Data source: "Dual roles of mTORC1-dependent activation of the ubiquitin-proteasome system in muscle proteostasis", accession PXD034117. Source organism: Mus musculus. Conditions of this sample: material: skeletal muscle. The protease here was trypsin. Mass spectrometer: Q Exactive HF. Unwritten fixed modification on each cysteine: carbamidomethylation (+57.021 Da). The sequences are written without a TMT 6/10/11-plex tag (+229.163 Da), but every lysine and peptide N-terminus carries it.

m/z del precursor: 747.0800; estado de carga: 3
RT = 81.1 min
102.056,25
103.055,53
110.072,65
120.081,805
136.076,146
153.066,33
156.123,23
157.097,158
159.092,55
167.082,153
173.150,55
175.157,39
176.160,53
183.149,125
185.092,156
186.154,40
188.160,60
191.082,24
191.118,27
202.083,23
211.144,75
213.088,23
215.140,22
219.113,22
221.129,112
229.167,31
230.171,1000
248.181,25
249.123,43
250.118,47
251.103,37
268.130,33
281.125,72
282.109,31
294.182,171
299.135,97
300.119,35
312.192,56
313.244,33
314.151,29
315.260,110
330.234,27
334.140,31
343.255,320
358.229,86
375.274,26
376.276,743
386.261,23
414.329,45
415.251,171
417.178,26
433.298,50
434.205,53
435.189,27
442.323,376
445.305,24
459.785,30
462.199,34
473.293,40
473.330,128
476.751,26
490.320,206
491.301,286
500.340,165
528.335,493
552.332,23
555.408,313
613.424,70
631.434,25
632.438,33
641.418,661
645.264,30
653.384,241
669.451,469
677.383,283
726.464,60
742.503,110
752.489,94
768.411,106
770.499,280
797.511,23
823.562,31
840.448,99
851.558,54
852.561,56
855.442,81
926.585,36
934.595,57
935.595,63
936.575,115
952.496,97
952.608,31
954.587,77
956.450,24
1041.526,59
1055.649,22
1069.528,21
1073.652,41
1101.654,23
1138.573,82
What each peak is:
* 376.276 = y1
* 491.301 = y2
* 677.383 = y3
* 840.448 = y4
* 1041.526 = y6
* 1138.573 = y7
* 343.255 = b1
* 442.323 = b2
* 555.408 = b3
* 669.451 = b4
* 770.499 = b5
* 954.587 = b7
* 1101.654 = b8
* 473.293 = y2-H2O
* 752.489 = b5-H2O
* 936.575 = b7-H2O
* 315.260 = a1
* 414.329 = a2
* 742.503 = a5
* 926.585 = a7
* 1073.652 = a8
* 157.097 = int(PS-CO)
* 167.082 = int(PS-H2O)
* 185.092 = int(PS)
* 202.083 = int(SN)
* 281.125 = int(PSN-H2O)
* 299.135 = int(PSN)
* 462.199 = int(PSNY)
* 120.081 = immonium F
* 136.076 = immonium Y
* 159.092 = immonium W
* 230.171 = intact tag
Leading candidate: LVLNTPSFPSNYWDK
How sure: confident, 99%
Lower-ranked matches: none
Mods: only the fixed ones | Formula: C100[13C]8H161N21[15N]2O28 | Mass error: +4.1 ppm | Matched intensity: 58% | Backbone bonds with an ion: 12 of 14 | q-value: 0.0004 | Taxon: Mus musculus
Probable co-eluting peptide: QGLLPLTFADPSDYNK/3 at m/z 746.42, with b2 415.251, y2 490.320, b3 528.335, b4 641.418, y3 653.384, y4 768.411, b6 851.558, y5 855.442, y6 952.496, b7 952.608